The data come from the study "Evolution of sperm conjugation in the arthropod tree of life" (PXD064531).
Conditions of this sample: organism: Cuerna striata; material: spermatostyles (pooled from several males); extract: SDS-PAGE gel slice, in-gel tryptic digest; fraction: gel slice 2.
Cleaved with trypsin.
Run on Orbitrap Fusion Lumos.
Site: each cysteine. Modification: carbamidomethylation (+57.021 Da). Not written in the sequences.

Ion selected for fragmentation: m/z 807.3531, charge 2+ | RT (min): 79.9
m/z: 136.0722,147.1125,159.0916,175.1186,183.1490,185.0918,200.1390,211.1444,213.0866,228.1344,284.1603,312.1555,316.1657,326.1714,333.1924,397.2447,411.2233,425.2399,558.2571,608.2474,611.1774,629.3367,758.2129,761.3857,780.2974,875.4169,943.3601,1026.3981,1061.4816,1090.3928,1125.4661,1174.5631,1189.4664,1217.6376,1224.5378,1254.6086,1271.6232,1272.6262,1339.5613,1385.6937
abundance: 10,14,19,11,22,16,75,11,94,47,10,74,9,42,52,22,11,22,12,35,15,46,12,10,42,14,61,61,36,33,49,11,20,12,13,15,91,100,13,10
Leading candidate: IPDVVM(ox)YGDCDWK (confidence 90%); else VPDIVM(ox)YGDCDWK (confidence 5%)
Different peptides fit this precursor.
PTMs: oxidation on M6; Elemental formula: C71H104N16O23S2; Precursor error: +0.9 ppm; Intensity explained: 50%; Backbone bonds with an ion: 9 of 12; Stretches of unproven order: I1-P2, G8-D9, C10-D11
Ion assignments, assuming the first:
  312.1555 int PDV
  1026.3981 y8-CH4SO+
  943.3601 y7+
  333.1924 y2+
  1125.4661 y9-CH4SO+
  326.1714 b3+
  780.2974 y6+
  608.2474 y4+
  1090.3928 y8+
  397.2447 a4+
  183.1490 a2+
  425.2399 b4+
  1189.4664 y9+
  159.0916 immonium W
  147.1125 y1+
  1339.5613 y11-CH4SO+
  1224.5378 y10-CH4SO+
  558.2571 int PDVVM(ox)
  411.2233 int PDVV
  211.1444 b2+
  316.1657 y2-NH3+